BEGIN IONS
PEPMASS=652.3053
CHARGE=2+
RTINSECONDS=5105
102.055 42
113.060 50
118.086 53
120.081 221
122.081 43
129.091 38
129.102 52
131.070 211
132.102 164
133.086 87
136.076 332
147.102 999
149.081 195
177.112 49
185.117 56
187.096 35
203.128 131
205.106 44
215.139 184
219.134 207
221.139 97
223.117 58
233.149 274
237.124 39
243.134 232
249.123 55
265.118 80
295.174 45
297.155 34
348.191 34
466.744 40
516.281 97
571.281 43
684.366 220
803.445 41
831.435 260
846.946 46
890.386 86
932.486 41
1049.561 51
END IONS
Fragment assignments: [(132.102, "y1"), (233.149, "y2"), (243.134, "b2"), (890.386, "b9-H2O"), (215.139, "a2"), (102.055, "imm(E)"), (120.081, "imm(F)"), (136.076, "imm(Y)")]
Top hit: IEFDSASGTYTL
Match confidence: good
Modifications: none
Calculated mass: 1302.5980 Da
Mass error: -1.5 ppm
Backbone bonds with an ion: 3 of 11
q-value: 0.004
Protein match: Dolichyl-diphosphooligosaccharide--protein glycosyltransferase subunit 2 (RPN2, P04844)
Residues: 470-481
Precursor neutral mass: 1302.596 Da

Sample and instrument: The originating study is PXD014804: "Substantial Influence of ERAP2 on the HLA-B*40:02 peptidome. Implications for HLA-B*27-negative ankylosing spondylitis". The biological source of the sample is Homo sapiens. Experimental condition: strain: HMy2.C1R transfected with HLA-B*40:02; material: B lymphoblastoid cells; extract: HLA class I-bound peptides (W6/32 immunoaffinity, acid elution). These peptides were analyzed without prior protease digestion. Mass spectrometer Q Exactive, fragmentation HCD.